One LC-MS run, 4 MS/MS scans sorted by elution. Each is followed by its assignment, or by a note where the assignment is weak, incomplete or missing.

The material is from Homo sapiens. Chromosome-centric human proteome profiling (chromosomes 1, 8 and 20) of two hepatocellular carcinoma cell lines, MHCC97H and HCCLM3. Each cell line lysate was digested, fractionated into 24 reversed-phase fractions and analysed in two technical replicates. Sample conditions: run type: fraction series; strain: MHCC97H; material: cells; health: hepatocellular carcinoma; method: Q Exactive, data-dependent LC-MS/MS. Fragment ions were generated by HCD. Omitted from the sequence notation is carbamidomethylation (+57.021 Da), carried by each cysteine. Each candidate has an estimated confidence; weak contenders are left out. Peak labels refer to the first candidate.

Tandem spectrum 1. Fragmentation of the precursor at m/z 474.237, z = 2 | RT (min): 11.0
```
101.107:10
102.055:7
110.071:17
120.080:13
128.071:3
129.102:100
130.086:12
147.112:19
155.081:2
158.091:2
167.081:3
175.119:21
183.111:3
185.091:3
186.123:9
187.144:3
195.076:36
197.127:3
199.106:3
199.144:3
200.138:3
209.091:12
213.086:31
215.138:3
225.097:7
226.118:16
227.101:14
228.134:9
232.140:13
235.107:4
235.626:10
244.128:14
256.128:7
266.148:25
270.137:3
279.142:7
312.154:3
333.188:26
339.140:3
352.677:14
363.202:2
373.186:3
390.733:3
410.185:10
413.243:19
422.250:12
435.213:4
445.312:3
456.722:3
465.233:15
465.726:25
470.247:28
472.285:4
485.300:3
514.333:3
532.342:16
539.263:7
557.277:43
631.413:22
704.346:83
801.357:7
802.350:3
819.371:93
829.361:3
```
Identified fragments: 175.12 = y1, 232.14 = y2, 333.19 = y3, 470.25 = y4, 235.63 = y4²⁺, 557.28 = y5, 279.14 = y5²⁺, 704.35 = y6, 352.68 = y6²⁺, 819.37 = y7, 410.19 = y7²⁺, 244.13 = b2, 158.09 = y1-NH3, 539.26 = y5-H2O, 270.14 = y5-H2O²⁺, 801.36 = y7-H2O, 802.35 = y7-NH3, 226.12 = b2-H2O, 227.10 = b2-NH3, 373.19 = b3-H2O, 101.11 = a1, 363.20 = a3, 465.23 = prec-H2O²⁺, 465.73 = prec-NH3²⁺, 225.10 = int SH, 235.11 = int FS, 110.07 = Imm-H, 120.08 = Imm-F
Likeliest peptide: KDFSHTGR
Match probability: 99%
Other candidates: nothing close
Monoisotopic mass: 946.4621 Da
Cleavages seen: 7 of 7

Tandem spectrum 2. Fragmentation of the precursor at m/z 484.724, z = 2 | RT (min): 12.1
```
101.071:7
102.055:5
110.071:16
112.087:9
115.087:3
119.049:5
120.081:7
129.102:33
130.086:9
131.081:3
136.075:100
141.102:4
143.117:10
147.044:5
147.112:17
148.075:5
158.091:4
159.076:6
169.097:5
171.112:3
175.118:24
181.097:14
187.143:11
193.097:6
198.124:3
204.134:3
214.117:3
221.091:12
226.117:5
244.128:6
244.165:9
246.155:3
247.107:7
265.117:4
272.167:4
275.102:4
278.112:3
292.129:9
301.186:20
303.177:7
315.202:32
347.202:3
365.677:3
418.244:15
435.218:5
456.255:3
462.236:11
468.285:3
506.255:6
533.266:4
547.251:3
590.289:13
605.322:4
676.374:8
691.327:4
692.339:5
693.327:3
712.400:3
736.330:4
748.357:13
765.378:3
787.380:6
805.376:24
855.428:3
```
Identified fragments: 175.12 = y1, 347.20 = y3, 418.24 = y4, 533.27 = y5, 590.29 = y6, 748.36 = y8, 805.38 = y9, 221.09 = b2, 278.11 = b3, 158.09 = y1-NH3, 365.68 = y8-H2O²⁺, 193.10 = a2, 226.12 = int AAT-H2O, 244.13 = int AAT, 112.09 = Imm-R-NH3, 136.08 = Imm-Y
Likeliest peptide: YGGTGDAATR
Match probability: 99%
Other candidates: nothing close
Monoisotopic mass: 967.4359 Da
Cleavages seen: 8 of 9

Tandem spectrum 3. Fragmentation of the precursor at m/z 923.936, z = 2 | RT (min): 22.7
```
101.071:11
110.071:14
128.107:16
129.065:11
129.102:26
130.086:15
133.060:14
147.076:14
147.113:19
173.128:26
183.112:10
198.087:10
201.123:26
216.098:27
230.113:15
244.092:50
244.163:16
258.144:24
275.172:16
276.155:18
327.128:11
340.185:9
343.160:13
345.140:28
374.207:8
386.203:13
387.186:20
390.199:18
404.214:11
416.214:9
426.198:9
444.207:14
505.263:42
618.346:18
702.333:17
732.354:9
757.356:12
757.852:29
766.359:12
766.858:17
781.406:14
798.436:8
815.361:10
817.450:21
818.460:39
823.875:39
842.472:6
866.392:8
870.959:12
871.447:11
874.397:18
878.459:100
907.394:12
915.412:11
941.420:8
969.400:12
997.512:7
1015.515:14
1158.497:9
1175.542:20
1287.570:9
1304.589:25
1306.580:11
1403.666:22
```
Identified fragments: 147.11 = y1, 276.16 = y2, 404.21 = y3, 505.26 = y4, 618.35 = y5, 781.41 = y6, 878.46 = y7, 1015.52 = y8, 1175.54 = y9, 1304.59 = y10, 1403.67 = y11, 702.33 = y11²⁺, 766.36 = y12²⁺, 823.88 = y13²⁺, 874.40 = y14²⁺, 201.12 = b2, 444.21 = b4, 969.40 = b8, 129.10 = y1-H2O, 130.09 = y1-NH3, 258.14 = y2-H2O, 386.20 = y3-H2O, 387.19 = y3-NH3, 997.51 = y8-H2O, 1287.57 = y10-NH3, 757.36 = y12-H2O²⁺, 757.85 = y12-NH3²⁺, 815.36 = y13-NH3²⁺, 183.11 = b2-H2O, 426.20 = b4-H2O, 173.13 = a2, 416.21 = a4, 915.41 = prec-NH3²⁺, 216.10 = int N[+0.9840]Q-CO, 230.11 = int TQ, 244.09 = int N[+0.9840]Q, 327.13 = int TN[+0.9840]Q-H2O, 343.16 = int N[+0.9840]QV, 345.14 = int TN[+0.9840]Q, 374.21 = int PYL, 732.35 = int PYLTQE, 101.07 = Imm-Q, 110.07 = Imm-H, 766.86 = y12²⁺ isotope
Likeliest peptide: VTN[+0.9840]QVECHPYLTQEK
Match probability: 80%
Other candidates: VTNQ[+0.9840]VECHPYLTQEK (confidence 20%)

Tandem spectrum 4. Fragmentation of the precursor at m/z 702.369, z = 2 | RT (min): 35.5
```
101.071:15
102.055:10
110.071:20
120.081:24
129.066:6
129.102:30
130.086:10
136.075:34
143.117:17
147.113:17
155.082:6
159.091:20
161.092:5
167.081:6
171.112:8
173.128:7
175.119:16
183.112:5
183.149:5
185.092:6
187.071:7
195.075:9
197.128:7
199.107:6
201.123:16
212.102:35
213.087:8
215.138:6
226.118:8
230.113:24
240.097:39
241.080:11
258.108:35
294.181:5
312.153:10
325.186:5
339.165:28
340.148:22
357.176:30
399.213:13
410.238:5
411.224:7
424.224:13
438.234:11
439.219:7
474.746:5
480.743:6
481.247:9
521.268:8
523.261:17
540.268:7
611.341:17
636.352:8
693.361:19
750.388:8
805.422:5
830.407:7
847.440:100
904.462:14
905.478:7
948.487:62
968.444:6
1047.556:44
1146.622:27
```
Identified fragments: 175.12 = y1, 523.26 = y4, 750.39 = y6, 847.44 = y7, 424.22 = y7²⁺, 948.49 = y8, 474.75 = y8²⁺, 1047.56 = y9, 1146.62 = y10, 258.11 = b2, 357.18 = b3, 830.41 = y7-NH3, 240.10 = b2-H2O, 241.08 = b2-NH3, 339.17 = b3-H2O, 340.15 = b3-NH3, 438.23 = b4-H2O, 439.22 = b4-NH3, 540.27 = b5-NH3, 101.07 = a1, 230.11 = a2, 693.36 = prec-H2O²⁺, 171.11 = int TP-CO, 173.13 = int VT-CO, 183.11 = int VT-H2O, 199.11 = int TP, 201.12 = int VT, 212.10 = int PN, 325.19 = int PNI, 102.06 = Imm-E, 120.08 = Imm-F
Likeliest peptide: QEVVTPNIFNSR
Match probability: 99%
Other candidates: nothing close
Monoisotopic mass: 1402.7205 Da
Cleavages seen: 7 of 11